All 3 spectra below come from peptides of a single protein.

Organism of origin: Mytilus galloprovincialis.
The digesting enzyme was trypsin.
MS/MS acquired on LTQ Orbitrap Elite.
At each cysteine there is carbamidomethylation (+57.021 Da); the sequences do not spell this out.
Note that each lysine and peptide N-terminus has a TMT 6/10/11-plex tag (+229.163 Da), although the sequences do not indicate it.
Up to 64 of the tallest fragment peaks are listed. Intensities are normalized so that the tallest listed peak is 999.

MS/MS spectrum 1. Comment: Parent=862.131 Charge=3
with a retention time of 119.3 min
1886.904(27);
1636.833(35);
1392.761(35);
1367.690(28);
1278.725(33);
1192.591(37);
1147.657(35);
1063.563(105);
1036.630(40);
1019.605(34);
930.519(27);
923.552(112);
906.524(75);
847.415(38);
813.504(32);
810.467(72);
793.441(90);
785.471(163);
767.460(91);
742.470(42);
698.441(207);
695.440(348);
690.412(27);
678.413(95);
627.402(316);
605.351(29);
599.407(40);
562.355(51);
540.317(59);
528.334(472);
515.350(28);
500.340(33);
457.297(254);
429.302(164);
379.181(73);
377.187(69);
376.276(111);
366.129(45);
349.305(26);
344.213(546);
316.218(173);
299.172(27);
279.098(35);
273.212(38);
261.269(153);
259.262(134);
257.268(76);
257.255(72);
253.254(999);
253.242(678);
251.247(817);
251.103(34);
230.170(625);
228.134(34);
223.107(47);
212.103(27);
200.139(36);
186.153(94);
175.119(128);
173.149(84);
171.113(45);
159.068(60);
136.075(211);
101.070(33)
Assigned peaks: Imm-Q at 101.070 | Imm-Y at 136.075 | internal-AV at 171.113 | y1 at 175.119 | internal-SY-CO at 223.107 | intact tag at 230.170 | internal-SY at 251.103 | internal-YD at 279.098 | a1 at 316.218 | b1 at 344.213 | internal-SYD at 366.129 | a2 at 429.302 | b2 at 457.297 | a3 at 500.340 | y2-NH3 at 515.350 | b3 at 528.334 | a4 at 599.407 | b4 at 627.402 | y3-NH3 at 678.413 | y3 at 695.440 | b5 at 698.441 | b6-H2O at 767.460 | b6 at 785.471 | y4-NH3 at 793.441 | y4 at 810.467 | y5-NH3 at 906.524 | y5 at 923.552 | b7-H2O at 930.519 | y6-NH3 at 1019.605 | y6 at 1036.630 | b8 at 1063.563 | y7-NH3 at 1147.657 | y8 at 1278.725
Candidates: {"NIAVASYDENNQILDYKR": "very high, 99%"}

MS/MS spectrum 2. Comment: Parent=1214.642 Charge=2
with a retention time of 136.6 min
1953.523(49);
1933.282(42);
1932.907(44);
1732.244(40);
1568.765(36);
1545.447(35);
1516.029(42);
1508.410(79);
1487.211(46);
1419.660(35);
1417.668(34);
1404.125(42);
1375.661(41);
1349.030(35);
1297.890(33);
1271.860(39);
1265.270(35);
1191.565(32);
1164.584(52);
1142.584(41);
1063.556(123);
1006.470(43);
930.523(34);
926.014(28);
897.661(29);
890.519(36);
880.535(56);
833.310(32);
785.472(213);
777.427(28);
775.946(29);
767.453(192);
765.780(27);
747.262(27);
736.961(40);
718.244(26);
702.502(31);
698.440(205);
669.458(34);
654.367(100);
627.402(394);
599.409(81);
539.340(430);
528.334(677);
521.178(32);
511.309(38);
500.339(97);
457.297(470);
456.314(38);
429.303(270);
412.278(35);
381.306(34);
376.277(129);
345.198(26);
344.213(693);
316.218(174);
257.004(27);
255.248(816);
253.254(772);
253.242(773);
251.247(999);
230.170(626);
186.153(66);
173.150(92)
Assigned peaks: intact tag at 230.170 | a1 at 316.218 | b1 at 344.213 | y1 at 376.277 | a2 at 429.303 | b2 at 457.297 | a3 at 500.339 | b3-NH3 at 511.309 | b3 at 528.334 | y2 at 539.340 | a4 at 599.409 | b4 at 627.402 | y3 at 654.367 | b5 at 698.440 | y4 at 767.453 | b6 at 785.472 | y5 at 880.535 | b7-H2O at 930.523 | b8 at 1063.556
Candidates: {"NIAVASYDENNQILDYK": "very high, 99%"}

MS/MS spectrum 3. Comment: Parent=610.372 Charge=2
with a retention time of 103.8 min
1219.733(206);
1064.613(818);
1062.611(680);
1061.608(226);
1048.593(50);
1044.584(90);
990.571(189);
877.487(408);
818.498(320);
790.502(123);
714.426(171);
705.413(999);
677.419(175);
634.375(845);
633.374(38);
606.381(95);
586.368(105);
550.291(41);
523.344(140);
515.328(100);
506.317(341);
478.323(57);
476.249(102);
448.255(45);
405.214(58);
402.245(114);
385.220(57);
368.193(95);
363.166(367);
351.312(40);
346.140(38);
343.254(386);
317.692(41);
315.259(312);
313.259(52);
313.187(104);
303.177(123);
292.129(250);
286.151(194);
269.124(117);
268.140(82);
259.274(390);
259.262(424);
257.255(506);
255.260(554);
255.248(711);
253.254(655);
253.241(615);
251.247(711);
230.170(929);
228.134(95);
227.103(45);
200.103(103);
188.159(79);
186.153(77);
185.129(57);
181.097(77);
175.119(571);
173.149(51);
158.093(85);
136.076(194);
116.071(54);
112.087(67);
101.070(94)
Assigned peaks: Imm-Q at 101.070 | Imm-R-NH3 at 112.087 | Imm-Y at 136.076 | y1-NH3 at 158.093 | y1 at 175.119 | intact tag at 230.170 | y2-NH3 at 286.151 | y2 at 303.177 | internal-QAI at 313.187 | a1 at 315.259 | b1 at 343.254 | internal-YQA at 363.166 | y3-NH3 at 385.220 | y3 at 402.245 | internal-YQAI at 476.249 | a2 at 478.323 | b2 at 506.317 | y4 at 515.328 | y5 at 586.368 | a3 at 606.381 | b3 at 634.375 | a4 at 677.419 | b4 at 705.413 | y6 at 714.426 | a5 at 790.502 | b5 at 818.498 | y7 at 877.487 | prec at 1219.733
Candidates: {"LYQAIVQR": "very high, 99%"}

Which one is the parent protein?
Hemicentin (MGAL_10B080493, A0A8B6D6P0).